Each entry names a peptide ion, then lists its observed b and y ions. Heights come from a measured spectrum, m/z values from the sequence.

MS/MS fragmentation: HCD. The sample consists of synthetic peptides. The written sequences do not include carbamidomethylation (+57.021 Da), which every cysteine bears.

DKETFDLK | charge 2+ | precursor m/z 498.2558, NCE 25
147.113 <19> (y(1))
244.129 <19> (b(2))
260.197 <100> (y(2))
373.172 <14> (b(3))
375.224 <4> (y(3))
440.742 <40> (y(7)++)
474.219 <4> (b(4))
522.292 <7> (y(4))
621.288 <8> (b(5))
623.340 <31> (y(5))
736.315 <56> (b(6))
752.383 <65> (y(6))
849.399 <6> (b(7))

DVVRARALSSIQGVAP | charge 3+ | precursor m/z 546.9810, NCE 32
116.071 <96> (y(1))
187.108 <45> (y(2))
470.272 <1> (b(4))
528.301 <7> (b(10)++)
541.309 <2> (b(5))
584.844 <15> (b(11)++)
648.873 <15> (b(12)++)
663.386 <10> (y(13)++)
677.383 <100> (b(13)++)
712.920 <74> (y(14)++)
726.918 <78> (b(14)++)
762.436 <65> (b(15)++)

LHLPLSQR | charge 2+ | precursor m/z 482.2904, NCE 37
175.119 <32> (y(1))
251.150 <85> (b(2))
252.150 <8> (y(4)++)
300.677 <2> (y(5)++)
303.178 <2> (y(2))
364.234 <21> (b(3))
390.210 <7> (y(3))
503.294 <3> (y(4))
600.346 <100> (y(5))
713.430 <48> (y(6))
789.462 <1> (b(7))
850.489 <3> (y(7))

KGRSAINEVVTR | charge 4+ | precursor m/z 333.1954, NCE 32
175.119 <38> (y(1))
188.121 <2> (y(3)++)
250.651 <4> (b(5)++)
276.167 <39> (y(2))
307.193 <7> (b(6)++)
364.214 <16> (b(7)++)
375.235 <100> (y(3))
428.735 <8> (b(8)++)
474.303 <9> (y(4))
500.294 <7> (b(5))
613.378 <11> (b(6))
727.421 <16> (b(7))
856.464 <2> (b(8))

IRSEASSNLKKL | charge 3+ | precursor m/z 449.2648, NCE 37
132.102 <13> (y(1))
243.637 <6> (b(4)++)
251.192 <4> (y(4)++)
260.197 <36> (y(2))
270.192 <10> (b(2))
279.156 <2> (b(5)++)
308.213 <4> (y(5)++)
322.672 <5> (b(6)++)
351.729 <4> (y(6)++)
357.224 <7> (b(3))
388.292 <24> (y(3))
395.245 <3> (y(7)++)
486.267 <100> (b(4))
501.376 <13> (y(4))
557.304 <67> (b(5))
607.846 <3> (b(11)++)
615.419 <6> (y(5))
616.852 <14> (y(11)++)
644.336 <34> (b(6))
702.451 <7> (y(6))
731.368 <17> (b(7))
789.483 <2> (y(7))
845.411 <28> (b(8))
958.495 <10> (b(9))
1086.590 <6> (b(10))

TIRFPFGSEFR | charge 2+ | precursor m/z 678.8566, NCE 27
175.119 <19> (y(1))
215.139 <8> (b(2))
322.187 <100> (y(2))
371.240 <23> (b(3))
420.206 <2> (y(7)++)
493.740 <3> (y(8)++)
571.791 <4> (y(9)++)
591.801 <2> (b(10)++)
595.283 <4> (y(5))
628.333 <3> (y(10)++)
742.352 <2> (y(6))
762.430 <4> (b(6))
819.451 <2> (b(7))
839.405 <29> (y(7))
906.483 <3> (b(8))
986.473 <24> (y(8))
1035.526 <72> (b(9))
1182.594 <11> (b(10))

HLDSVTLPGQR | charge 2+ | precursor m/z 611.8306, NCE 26
251.150 <68> (b(2))
366.177 <14> (b(3))
453.209 <5> (b(4))
457.252 <24> (y(4))
552.278 <8> (b(5))
570.336 <8> (y(5))
653.325 <3> (b(6))
671.383 <27> (y(6))
766.409 <11> (b(7))
770.452 <8> (y(7))
857.484 <24> (y(8))
972.511 <100> (y(9))
1085.595 <30> (y(10))